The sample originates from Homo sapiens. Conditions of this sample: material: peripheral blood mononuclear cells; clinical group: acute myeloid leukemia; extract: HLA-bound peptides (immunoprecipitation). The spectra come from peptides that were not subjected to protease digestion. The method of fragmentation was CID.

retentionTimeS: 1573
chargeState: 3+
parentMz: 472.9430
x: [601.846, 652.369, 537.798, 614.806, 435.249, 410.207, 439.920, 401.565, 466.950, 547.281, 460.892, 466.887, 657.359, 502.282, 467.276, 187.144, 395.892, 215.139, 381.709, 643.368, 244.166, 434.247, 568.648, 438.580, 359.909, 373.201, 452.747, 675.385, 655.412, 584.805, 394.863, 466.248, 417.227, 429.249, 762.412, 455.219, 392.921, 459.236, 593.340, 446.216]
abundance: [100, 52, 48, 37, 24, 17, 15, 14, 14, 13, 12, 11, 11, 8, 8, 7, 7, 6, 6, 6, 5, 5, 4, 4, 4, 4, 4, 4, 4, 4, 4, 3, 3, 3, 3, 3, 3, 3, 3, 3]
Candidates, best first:
1. ITKAVAASKERSGV | very high, 99%
Modified residues: none
Molecular formula: C60H109N19O20
Share of listed intensity explained: 61%
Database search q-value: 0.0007
Precursor neutral mass: 1415.807 Da
Order taken from the database: S8-K9, E10-V14
Ion assignments:
ion	m/z
a2	187.14
b2	215.14
y7 2+	381.71
y12 3+	401.57
y8 2+	417.23
y13 3+	435.25
y9 2+	452.75
y10 2+	502.28
y11 2+	537.80
y5	547.28
y12 2+	601.85
y13-H2O 2+	643.37
y13 2+	652.37
b7	655.41
y7	762.41